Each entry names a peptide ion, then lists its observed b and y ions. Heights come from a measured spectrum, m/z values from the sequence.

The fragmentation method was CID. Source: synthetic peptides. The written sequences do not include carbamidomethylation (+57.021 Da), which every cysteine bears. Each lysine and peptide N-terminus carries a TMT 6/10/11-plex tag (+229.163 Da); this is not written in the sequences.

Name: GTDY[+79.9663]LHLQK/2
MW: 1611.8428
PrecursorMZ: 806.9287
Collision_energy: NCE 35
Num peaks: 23
287.192 4 b1
376.276 78 y1
377.742 4 y4²⁺
388.239 3 b2
434.284 2 y5²⁺
498.723 6 b6²⁺
503.266 98 b3
504.334 82 y2
555.265 7 b7²⁺
613.313 1 y7²⁺
617.418 54 y3
619.294 10 b8²⁺
663.836 9 y8²⁺
746.296 32 b4
754.477 71 y4
859.380 26 b5
867.561 20 y5
996.439 41 b6
1109.523 38 b7
1110.591 100 y6
1225.618 10 y7
1237.582 47 b8
1326.666 7 y8

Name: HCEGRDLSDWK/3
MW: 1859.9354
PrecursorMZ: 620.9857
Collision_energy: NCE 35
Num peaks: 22
328.655 1 b3²⁺
339.195 2 y3²⁺
367.229 5 b1
376.276 8 y1
435.216 5 b5²⁺
492.730 27 b6²⁺
527.260 5 b2
549.272 4 b7²⁺
562.355 83 y2
592.788 7 b8²⁺
603.327 52 y8²⁺
650.301 100 b9²⁺
656.302 21 b3
667.849 1 y9²⁺
677.382 9 y3
713.324 2 b4
743.341 3 b10²⁺
747.864 13 y10²⁺
764.414 8 y4
877.498 9 y5
992.525 3 y6
1299.595 2 b9

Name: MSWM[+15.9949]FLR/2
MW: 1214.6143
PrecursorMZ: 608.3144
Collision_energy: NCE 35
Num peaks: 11
175.119 4 y1
288.203 2 y2
361.211 9 b1
435.271 5 y3
448.243 1 b2
582.307 100 y4
634.322 93 b3
781.357 25 b4
855.418 13 y6
928.426 30 b5
1041.510 17 b6

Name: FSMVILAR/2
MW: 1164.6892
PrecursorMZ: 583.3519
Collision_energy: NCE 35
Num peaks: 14
175.119 17 y1
246.156 3 y2
359.240 7 y3
377.239 23 b1
464.271 12 b2
472.324 11 y4
571.393 14 y5
595.311 17 b3
694.380 76 b4
702.433 20 y6
789.465 58 y7
807.464 100 b5
920.548 62 b6
991.585 49 b7

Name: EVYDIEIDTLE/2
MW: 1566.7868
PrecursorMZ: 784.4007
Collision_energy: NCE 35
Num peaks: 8
477.219 17 y4
590.303 17 y5
719.346 33 y6
849.456 67 b5
978.498 100 b6
1091.582 67 b7
1206.609 33 b8
1307.657 33 b9

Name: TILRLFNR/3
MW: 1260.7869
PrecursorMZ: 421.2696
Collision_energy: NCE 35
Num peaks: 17
175.119 24 y1
218.619 1 y3²⁺
275.161 3 y4²⁺
289.162 9 y2
331.218 13 b1
353.211 6 y5²⁺
357.247 73 b4²⁺
409.753 29 y6²⁺
413.789 18 b5²⁺
436.230 39 y3
444.302 46 b2
466.295 8 y7²⁺
487.323 31 b6²⁺
544.345 100 b7²⁺
549.314 45 y4
557.386 15 b3
818.500 1 y6